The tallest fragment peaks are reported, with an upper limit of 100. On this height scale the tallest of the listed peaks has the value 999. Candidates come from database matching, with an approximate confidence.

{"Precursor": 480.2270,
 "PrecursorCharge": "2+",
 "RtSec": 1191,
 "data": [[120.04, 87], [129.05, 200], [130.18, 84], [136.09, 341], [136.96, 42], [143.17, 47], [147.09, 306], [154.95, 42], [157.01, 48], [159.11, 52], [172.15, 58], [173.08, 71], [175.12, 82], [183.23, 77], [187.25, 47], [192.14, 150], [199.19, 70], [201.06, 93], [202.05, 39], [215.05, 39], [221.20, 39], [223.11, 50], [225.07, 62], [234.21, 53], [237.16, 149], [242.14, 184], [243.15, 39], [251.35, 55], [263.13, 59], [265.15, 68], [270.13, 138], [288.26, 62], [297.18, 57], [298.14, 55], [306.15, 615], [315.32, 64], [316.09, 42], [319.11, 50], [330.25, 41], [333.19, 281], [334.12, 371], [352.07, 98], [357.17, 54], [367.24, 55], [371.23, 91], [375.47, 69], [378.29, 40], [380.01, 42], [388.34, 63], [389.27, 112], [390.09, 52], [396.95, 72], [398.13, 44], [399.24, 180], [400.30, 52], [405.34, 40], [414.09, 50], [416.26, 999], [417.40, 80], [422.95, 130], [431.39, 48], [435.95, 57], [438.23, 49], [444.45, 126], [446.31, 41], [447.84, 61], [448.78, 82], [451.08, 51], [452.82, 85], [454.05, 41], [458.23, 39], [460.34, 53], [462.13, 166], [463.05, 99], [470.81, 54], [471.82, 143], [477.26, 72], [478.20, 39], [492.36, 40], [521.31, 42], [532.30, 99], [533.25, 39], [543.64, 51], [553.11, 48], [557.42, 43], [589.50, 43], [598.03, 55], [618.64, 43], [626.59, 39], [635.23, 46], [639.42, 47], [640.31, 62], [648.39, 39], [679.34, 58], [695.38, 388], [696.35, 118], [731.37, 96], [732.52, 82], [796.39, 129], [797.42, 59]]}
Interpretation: YTYDEIR
Probability: 0.90
Molecular formula: C43H62N10O15
Explained intensity: 14%
Backbone bonds with an ion: 5 of 6
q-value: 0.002
Precursor neutral mass: 958.439 Da
Order not fixed by the main ion series: D4-E5
Ions assigned:
| m/z | ion |
|---|---|
| 175.12 | y1 |
| 237.16 | a2 |
| 265.15 | b2 |
| 270.13 | y2-18 |
| 288.26 | y2 |
| 532.30 | y4 |
| 533.25 | y4 13C |
| 695.38 | y5 |
| 696.35 | y5 13C |
| 796.39 | y6 |
| 797.42 | y6 13C |

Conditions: Experimental condition: organism: Ruminiclostridium cellulolyticum + Desulfovibrio vulgaris + Methanospirillum hungatei + Methanosaeta concilii; strain: H10 + Hildenborough + JF-1 + GP6; material: cells (quad-culture cell pellet); medium: modified VM medium with 10 g/L cellulose. Digestion of the proteins employed trypsin. Run on LTQ Orbitrap Elite, fragmented with HCD. The fragment scans are low resolution (about ±0.5 m/z).